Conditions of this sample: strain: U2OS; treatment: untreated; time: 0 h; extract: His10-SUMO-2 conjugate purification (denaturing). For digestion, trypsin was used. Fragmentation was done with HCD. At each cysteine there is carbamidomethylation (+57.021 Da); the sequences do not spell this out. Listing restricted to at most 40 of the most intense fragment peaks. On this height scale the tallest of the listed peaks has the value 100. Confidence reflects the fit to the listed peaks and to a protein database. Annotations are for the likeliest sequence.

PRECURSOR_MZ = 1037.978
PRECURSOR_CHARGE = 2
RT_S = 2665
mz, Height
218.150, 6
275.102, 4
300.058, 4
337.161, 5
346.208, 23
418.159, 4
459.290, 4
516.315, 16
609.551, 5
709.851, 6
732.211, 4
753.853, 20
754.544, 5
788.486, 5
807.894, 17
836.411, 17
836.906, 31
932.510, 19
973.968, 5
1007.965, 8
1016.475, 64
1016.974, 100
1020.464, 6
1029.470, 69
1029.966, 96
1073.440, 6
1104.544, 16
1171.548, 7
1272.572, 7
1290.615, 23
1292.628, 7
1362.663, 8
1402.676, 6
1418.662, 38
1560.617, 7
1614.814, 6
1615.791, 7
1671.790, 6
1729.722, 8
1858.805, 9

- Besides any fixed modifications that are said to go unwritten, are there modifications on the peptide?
  Yes; carbamylation on the N-terminus.

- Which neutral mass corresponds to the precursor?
  In daltons, 2073.941, from (m/z − 1.00728) × 2.

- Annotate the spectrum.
  218.15 -> y2; 275.10 -> b3; 346.21 -> y4; 459.29 -> y5; 516.32 -> y6; 709.85 -> y15 2+; 807.89 -> y17 2+; 836.41 -> y18 2+; 836.91 -> y18 2+ isotope; 932.51 -> y9; 1029.47 -> p-NH3 2+; 1029.97 -> p-NH3 2+ isotope; 1104.54 -> y11; 1290.62 -> y13; 1418.66 -> y15; 1614.81 -> y17; 1671.79 -> y18; 1729.72 -> b18

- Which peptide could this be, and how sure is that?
  * [Carbamyl]-SGSEGPVGAGEGDRMEGIGAAK | 0.99

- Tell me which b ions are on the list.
  b3 and b18.

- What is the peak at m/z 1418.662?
  Peak at m/z 1418.662, assigned y15: the last 15 residues (GAGEGDRMEGIGAAK), charge 1+.

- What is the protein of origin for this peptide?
  Zinc finger and BTB domain-containing protein 4 (ZBTB4, Q9P1Z0), residues 893 to 914.

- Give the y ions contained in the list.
  y2, y4, y5, y6, y9, y11, y13, y15, y17 and y18.